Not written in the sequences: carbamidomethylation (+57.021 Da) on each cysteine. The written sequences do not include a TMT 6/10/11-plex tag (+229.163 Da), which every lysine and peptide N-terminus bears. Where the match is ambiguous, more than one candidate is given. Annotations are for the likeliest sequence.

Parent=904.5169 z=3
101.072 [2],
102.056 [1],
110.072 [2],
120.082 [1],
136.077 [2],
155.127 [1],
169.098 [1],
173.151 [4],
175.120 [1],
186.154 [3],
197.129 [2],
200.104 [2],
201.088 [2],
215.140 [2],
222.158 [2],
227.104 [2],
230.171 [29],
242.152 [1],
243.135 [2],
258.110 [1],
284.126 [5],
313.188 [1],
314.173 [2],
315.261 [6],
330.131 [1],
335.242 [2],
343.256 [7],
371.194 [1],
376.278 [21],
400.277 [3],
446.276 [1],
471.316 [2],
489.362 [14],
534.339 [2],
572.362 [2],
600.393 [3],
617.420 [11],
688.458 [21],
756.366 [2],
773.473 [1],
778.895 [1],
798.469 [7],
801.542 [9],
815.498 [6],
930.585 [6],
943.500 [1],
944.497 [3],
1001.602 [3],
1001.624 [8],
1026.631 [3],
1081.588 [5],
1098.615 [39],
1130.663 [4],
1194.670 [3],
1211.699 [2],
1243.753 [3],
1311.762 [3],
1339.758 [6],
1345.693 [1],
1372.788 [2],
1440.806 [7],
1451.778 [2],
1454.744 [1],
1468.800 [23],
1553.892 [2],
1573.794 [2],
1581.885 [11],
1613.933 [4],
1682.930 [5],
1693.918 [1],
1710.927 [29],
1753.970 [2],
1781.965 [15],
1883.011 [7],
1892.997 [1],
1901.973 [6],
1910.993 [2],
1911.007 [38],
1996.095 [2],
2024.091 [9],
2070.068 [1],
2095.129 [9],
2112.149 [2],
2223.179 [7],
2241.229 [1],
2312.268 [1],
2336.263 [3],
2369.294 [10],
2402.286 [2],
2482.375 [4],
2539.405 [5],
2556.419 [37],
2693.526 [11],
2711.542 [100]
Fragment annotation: y(1) +K = 376.278; y(2) +L = 489.362; y(3) +Q = 617.420; y(4) +A = 688.458; y(5) +I = 801.542; y(6) +E = 930.585; y(7) +A = 1001.624; y(8) +E = 1130.663; y(9) +L = 1243.753; y(10) +E = 1372.788; y(12) +IQ = 1613.933; y(18) = 2241.229; y(19) +A = 2312.268; y(20) +G = 2369.294; b(1) +I = 343.256; b(2) +G = 400.277; b(3) +A = 471.316; b(4) +T = 572.362; b(6) +SR = 815.498; b(9) +PAD = 1098.615; b(10) +I = 1211.699; b(11) +Q = 1339.758; b(12) +E = 1468.800; b(13) +L = 1581.885; b(14) +E = 1710.927; b(15) +A = 1781.965; b(16) +E = 1911.007; b(17) +I = 2024.091; b(18) +A = 2095.129; b(19) +Q = 2223.179; b(20) +L = 2336.263; y(3)-NH3 = 600.393; b(6)-NH3 = 798.469; b(9)-NH3 = 1081.588; b(10)-NH3 = 1194.670; b(12)-NH3 = 1451.778; b(16)-H2O = 1892.997; a(1) = 315.261; a(11) = 1311.762; a(12) = 1440.806; a(13) = 1553.892; a(14) = 1682.930; a(15) = 1753.970; a(16) = 1883.011; a(17) = 1996.095; parent = 2711.542; PA internal = 169.098; AQ internal = 200.104; EA internal = 201.088; EL-CO internal = 215.140; IQ internal = 242.152; EL internal = 243.135; QE internal = 258.110; PAD internal = 284.126; IAQ internal = 313.188; LEA internal = 314.173; EAE internal = 330.131; IQE internal = 371.194; Q immonium = 101.072; E immonium = 102.056; whole tag = 230.171
Best match: IGATSRPADIQELEAEIAQLK, firm
PTMs: only the fixed ones | Elemental formula: C113[13C]8H205N29[15N]2O38 | Calculated monoisotopic mass: 2710.5271 Da | Error: +0.7 ppm | Explained intensity: 82% | Bond coverage: 17 of 20 | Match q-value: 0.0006 | Taxon: Cupriavidus necator | Stretches of unproven order: S5-R6, P7-D9

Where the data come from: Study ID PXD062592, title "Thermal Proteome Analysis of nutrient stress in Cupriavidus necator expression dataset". Sample: Cupriavidus necator H16. The digesting enzyme was trypsin. Instrument for these spectra: Q Exactive. Fragments with a clear isotope pattern were recalculated as singly charged ions.